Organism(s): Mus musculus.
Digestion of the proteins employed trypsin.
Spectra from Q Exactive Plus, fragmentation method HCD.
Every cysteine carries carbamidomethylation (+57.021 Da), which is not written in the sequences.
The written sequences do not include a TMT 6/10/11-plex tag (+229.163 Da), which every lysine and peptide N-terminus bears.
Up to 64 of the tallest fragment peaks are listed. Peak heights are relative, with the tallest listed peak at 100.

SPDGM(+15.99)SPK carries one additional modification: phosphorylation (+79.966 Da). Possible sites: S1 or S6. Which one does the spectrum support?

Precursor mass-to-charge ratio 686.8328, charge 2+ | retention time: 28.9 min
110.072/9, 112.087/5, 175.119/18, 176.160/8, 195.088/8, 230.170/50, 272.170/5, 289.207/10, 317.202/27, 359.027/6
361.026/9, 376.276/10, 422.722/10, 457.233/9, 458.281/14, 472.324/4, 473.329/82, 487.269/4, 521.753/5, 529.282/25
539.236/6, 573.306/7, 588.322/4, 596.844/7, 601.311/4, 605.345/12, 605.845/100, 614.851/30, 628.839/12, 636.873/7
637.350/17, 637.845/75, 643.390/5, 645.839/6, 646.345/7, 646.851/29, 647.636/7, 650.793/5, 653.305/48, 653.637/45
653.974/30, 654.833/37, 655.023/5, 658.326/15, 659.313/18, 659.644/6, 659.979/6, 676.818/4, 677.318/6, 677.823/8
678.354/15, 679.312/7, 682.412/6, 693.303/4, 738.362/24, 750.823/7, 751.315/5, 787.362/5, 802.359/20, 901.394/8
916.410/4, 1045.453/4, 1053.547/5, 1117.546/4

There is a fit between b1 at 317.202, b3 at 529.282 and y4 at 787.362 and S6, and none between b1 at 317.202, b3 at 529.282 and y4 at 787.362 and S1. The modification is assigned to S6: SPDGM(+15.99)S(+79.97)PK.

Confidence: confident
Assignments:
y1	376.276
y2	473.329
y4	787.362
b1	317.202
b3	529.282
b6-H3PO4	802.359
a1	289.207
prec-H3PO4(2+)	637.845
prec-CH4SO(2+)	654.833
prec-H2O(2+)	677.823
cleaved tag	230.170